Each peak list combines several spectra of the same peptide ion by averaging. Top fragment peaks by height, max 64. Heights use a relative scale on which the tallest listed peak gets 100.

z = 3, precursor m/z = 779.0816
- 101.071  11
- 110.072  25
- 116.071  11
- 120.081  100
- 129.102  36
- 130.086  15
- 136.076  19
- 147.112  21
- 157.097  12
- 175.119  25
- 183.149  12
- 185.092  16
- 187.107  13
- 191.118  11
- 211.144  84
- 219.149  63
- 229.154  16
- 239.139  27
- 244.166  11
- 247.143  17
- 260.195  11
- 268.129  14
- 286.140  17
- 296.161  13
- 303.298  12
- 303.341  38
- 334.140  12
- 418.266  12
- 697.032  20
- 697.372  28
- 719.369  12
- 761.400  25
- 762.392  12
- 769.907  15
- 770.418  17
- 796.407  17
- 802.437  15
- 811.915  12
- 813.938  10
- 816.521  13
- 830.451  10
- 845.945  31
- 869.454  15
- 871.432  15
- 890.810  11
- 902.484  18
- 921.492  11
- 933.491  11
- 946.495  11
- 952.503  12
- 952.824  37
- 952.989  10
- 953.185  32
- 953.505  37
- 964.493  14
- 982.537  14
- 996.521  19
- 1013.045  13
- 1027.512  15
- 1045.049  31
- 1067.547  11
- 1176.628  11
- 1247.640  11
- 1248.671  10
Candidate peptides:
* FVPSTIVNMVAGHLTIM(+15.99)YGLR: very high, 99%
PTMs: oxidation on M17
Theoretical neutral mass: 2334.2228 Da
Matched intensity: 40%
Protein match: 3-oxoacyl-[acyl-carrier-protein] synthase 2 (fabF, P0AAI5)
Protein positions: 134-154
Taxon: Escherichia coli
Order taken from the database: F1-V2, S4-T5, N8-V10, G12-H13, T15-L20
Peak labels: 175.119 is y1, 869.454 is y7, 982.537 is y8, 1176.628 is y10, 1247.640 is y11, 796.407 is y14²⁺, 845.945 is y15²⁺, 902.484 is y16²⁺, 996.521 is y18²⁺, 1045.049 is y19²⁺, 697.032 is y19³⁺, 247.143 is b2, 813.938 is y15-CH4SO²⁺, 1013.045 is y19-CH4SO²⁺, 219.149 is a2, 268.129 is PST-H2O internal, 286.140 is PST internal, 110.072 is Imm-H, 120.081 is Imm-F, 136.076 is Imm-Y, 697.372 is y19³⁺ M+1

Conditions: Organism of origin: Escherichia coli. For these spectra the fragmentation method was HCD.